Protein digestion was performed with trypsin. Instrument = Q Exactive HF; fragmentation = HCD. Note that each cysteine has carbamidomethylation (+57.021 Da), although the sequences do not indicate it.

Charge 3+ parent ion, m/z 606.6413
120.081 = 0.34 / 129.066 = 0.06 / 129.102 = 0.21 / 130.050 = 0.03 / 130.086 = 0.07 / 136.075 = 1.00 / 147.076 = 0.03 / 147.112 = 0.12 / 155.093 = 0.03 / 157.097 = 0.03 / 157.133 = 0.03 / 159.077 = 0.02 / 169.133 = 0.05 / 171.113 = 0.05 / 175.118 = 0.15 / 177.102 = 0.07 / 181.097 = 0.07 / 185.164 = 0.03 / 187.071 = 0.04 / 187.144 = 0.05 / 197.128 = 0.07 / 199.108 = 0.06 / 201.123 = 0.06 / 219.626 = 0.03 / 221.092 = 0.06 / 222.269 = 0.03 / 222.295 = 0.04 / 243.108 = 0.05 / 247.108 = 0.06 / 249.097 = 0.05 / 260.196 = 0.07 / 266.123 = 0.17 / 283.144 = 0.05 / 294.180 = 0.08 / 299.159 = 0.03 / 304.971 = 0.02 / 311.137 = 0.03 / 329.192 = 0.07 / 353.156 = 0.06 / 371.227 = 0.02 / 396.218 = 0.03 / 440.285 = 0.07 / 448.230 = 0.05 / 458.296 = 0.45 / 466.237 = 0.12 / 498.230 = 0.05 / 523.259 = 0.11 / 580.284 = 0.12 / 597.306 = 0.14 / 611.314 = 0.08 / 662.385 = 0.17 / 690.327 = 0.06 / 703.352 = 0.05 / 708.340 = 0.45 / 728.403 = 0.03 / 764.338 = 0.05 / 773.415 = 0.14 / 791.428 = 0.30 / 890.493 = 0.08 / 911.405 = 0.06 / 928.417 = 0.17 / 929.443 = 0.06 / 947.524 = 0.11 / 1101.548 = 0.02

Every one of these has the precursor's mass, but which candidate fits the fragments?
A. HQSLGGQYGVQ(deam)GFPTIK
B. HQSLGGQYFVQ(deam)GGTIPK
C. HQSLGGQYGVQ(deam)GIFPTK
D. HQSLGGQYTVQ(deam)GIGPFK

Candidate A.

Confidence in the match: 99%
Interpreted peaks:
147.112: y1
260.196: y2
458.296: y4
662.385: y6
791.428: y7
396.218: y7^2
890.493: y8
947.524: y9
266.123: b2
353.156: b3
466.237: b4
523.259: b5
580.284: b6
708.340: b7
928.417: b9
129.102: y1-H2O
130.086: y1-NH3
440.285: y4-H2O
294.180: y5-H2O^2
773.415: y7-H2O
611.314: y11-NH3^2
249.097: b2-NH3
448.230: b4-H2O
690.327: b7-H2O
911.405: b9-NH3
157.097: internal GV
159.077: internal Q(deam)G-CO
171.113: internal LG
181.097: internal PT-H2O
187.071: internal Q(deam)G
199.108: internal PT
201.123: internal SL
221.092: internal YG
243.108: internal GGQ
120.081: Imm-F
136.075: Imm-Y